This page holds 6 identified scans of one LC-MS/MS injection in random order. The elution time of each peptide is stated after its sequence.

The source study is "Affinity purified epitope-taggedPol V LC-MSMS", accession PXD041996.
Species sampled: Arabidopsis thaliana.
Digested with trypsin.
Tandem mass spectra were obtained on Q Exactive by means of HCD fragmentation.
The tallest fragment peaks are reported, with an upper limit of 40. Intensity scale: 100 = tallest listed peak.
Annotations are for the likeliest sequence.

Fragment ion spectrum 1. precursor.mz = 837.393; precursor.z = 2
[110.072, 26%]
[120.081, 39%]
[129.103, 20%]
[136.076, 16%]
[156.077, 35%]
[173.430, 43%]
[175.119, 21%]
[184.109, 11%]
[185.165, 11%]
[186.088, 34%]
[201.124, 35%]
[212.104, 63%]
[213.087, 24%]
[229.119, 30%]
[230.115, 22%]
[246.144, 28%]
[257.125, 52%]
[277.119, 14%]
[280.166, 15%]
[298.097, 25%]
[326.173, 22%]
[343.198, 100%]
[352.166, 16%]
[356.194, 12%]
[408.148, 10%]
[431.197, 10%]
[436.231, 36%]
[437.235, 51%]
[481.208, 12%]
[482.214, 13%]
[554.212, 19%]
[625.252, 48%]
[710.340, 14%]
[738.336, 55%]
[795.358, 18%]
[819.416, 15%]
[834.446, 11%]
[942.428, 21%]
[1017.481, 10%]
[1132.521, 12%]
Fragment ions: y(3) (343.20), int. NP (212.10), b(6) (738.34), int. QQ (257.13), b(5) (625.25), imm(F) (120.08), y(2)-NH3 (229.12), y(2) (246.14), imm(H) (110.07), b(2) (298.10), y(3)-NH3 (326.17), b(8) (942.43), b(4) (554.21), b(7) (795.36), a(6) (710.34), int. NP-CO (184.11), b(3)-H2O (408.15)
Interpretation: HC[Carbamidomethyl]QQAIGFSSTNPNI
Posterior probability: 99%
tR = 21.6 min

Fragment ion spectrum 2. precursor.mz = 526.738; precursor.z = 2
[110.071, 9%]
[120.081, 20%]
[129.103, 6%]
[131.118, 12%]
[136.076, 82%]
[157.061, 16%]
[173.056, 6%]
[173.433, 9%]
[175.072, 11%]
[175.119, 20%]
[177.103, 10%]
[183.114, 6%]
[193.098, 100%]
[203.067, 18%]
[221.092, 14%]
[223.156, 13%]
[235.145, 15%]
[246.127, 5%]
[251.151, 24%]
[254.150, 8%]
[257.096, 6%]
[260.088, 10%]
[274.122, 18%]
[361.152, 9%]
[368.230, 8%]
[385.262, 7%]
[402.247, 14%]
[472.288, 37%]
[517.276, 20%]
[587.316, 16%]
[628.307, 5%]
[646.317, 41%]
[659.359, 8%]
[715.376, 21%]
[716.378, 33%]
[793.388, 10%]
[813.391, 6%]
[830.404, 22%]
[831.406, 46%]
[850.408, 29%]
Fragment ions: y(5) (646.32), y(7) (850.41), imm(F) (120.08), y(4) (517.28), y(1) (175.12), b(2) (203.07), y(3) (402.25), a(2) (175.07), y(6) (793.39), b(3) (260.09), y(5)-H2O (628.31)
Interpretation: SDGFEDQVR
Posterior probability: 99%
tR = 12.6 min

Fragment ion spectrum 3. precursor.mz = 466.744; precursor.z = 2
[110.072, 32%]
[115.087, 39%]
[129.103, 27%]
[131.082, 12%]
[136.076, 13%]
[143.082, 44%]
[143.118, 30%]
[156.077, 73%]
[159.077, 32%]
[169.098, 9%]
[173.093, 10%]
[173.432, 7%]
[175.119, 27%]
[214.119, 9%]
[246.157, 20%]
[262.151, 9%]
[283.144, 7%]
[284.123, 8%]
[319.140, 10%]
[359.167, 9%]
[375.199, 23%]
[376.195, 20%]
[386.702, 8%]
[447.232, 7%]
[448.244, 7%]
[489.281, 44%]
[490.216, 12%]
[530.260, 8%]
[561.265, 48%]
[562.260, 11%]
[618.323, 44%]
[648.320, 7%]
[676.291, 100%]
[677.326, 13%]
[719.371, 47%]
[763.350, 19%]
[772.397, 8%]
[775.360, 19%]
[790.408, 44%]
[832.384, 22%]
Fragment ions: y(6) (719.37), b(2) (143.08), y(7) (790.41), y(4) (489.28), y(5) (618.32), a(2) (115.09), y(1) (175.12), y(3) (376.20), b(3) (214.12), y(3)-NH3 (359.17), y(2) (262.15), y(7)-H2O (772.40), y(7)-H2O 2+ (386.70)
Interpretation: AAATEINSR
Posterior probability: 99%
tR = 7.5 min

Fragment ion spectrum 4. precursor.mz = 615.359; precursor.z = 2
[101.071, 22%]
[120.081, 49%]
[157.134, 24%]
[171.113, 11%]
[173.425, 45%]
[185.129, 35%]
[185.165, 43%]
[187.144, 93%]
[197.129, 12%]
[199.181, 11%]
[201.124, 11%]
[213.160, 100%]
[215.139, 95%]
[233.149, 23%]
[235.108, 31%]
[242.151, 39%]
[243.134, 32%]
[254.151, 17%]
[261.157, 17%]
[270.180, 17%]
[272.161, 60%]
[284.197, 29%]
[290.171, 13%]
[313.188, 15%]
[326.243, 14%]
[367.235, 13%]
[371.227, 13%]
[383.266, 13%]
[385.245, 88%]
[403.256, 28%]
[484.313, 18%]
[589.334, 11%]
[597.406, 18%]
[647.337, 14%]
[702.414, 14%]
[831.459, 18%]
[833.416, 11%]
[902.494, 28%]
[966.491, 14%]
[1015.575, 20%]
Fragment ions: b(2) (215.14), a(2) (187.14), int. TIG (272.16), y(9) (902.49), y(10) (1015.58), y(8) (831.46), int. TIG-H2O (254.15), y(3) (261.16), y(7) (702.41), b(2)-H2O (197.13), y(6) (589.33)
Interpretation: TLLAELNTIGGK
Posterior probability: 99%
tR = 30.5 min

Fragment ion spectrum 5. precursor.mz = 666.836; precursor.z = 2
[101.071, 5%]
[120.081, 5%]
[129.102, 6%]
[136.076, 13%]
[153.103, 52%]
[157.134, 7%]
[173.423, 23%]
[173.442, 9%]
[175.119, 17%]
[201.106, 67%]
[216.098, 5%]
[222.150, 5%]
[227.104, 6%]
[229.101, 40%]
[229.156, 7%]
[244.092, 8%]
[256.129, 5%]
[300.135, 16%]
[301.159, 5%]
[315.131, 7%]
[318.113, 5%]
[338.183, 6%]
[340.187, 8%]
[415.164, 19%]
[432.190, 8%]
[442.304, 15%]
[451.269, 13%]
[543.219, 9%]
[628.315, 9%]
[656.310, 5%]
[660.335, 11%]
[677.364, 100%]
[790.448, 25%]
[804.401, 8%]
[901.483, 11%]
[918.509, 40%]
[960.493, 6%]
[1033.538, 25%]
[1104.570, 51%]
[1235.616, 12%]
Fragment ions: y(5) (677.36), a(2) (201.11), y(9) (1104.57), y(7) (918.51), b(2) (229.10), y(6) (790.45), y(8) (1033.54), b(4) (415.16), y(1) (175.12), b(3) (300.14), y(3) (451.27), imm(Y) (136.08), y(10) (1235.62), y(5)-NH3 (660.34), y(7)-NH3 (901.48), b(5) (543.22), a(6) (628.32), int. DQ (244.09), int. LPE (340.19), int. ADQ (315.13), int. PE (227.10), y(2) (338.18), int. MAD (318.11), imm(Q) (101.07), int. DQ-CO (216.10), b(6) (656.31)
Interpretation: PMADQLPEIYR
Posterior probability: 99%
tR = 26.0 min

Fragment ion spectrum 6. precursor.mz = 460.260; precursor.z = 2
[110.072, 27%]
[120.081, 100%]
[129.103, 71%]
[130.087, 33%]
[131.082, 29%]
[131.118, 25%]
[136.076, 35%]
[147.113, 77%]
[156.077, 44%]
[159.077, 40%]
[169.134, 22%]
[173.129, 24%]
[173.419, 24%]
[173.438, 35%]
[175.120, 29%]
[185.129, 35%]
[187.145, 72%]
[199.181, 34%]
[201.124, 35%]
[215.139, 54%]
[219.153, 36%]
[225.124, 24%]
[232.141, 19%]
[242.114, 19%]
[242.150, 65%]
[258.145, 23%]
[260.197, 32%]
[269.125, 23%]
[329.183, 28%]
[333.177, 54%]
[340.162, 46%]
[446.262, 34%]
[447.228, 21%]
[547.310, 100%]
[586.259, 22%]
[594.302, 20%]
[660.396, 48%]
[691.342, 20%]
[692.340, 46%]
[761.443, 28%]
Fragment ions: y(5) (547.31), y(1) (147.11), y(1)-H2O (129.10), y(3) (333.18), y(6) (660.40), b(2) (159.08), y(4) (446.26), y(1)-NH3 (130.09), a(2) (131.08), y(7) (761.44), y(2)-H2O (258.15), b(3)-H2O (242.11)
Interpretation: ASTITLGEK
Posterior probability: 99%
tR = 12.2 min